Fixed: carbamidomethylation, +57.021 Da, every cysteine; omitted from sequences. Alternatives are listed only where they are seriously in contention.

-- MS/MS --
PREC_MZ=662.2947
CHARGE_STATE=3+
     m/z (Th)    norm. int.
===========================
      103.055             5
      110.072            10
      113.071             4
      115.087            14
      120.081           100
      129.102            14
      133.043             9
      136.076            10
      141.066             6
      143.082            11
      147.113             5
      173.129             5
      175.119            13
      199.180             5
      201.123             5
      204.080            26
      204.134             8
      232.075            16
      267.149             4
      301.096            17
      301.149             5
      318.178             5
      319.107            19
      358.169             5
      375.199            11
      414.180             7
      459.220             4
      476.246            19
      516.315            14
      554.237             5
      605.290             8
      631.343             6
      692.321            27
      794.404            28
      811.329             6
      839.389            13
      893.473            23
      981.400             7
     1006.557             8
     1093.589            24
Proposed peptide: AADPDHGFSTFFSETGNGK
Estimated confidence: confident, 99%
Mods: none | Chemical formula: C87H121N23O31 | Share of listed intensity explained: 51% | Cleavages seen: 9 of 18 | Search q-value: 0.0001 | From protein: Tubulin alpha-B chain (tba-2, P38669) | Residues: 42-60 | Organism: Neurospora crassa | Residues whose order the peaks leave open: D3-F11
Interpreted peaks: imm(H) = 110.07 | a2 = 115.09 | imm(F) = 120.08 | y1-H2O = 129.10 | b2 = 143.08 | y1 = 147.11 | y2 = 204.13 | y3-NH3 = 301.15 | y3 = 318.18 | y4-NH3 = 358.17 | y4 = 375.20 | y5-NH3 = 459.22 | y5 = 476.25 | internal PDHGF = 554.24 | y6 = 605.29 | y7 = 692.32 | y8 = 839.39 | b10-H2O = 981.40

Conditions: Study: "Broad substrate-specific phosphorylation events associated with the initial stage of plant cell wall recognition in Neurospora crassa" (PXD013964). The material is from Neurospora crassa. Experimental condition: strain: FGSC 2489; genotype: wild type; medium: Vogel's salts, pre-grown on 2% sucrose; treatment: glucomannodextrins; dose: 2 mM; time: 2 minute. The protease used was trypsin. Instrument used: Q Exactive.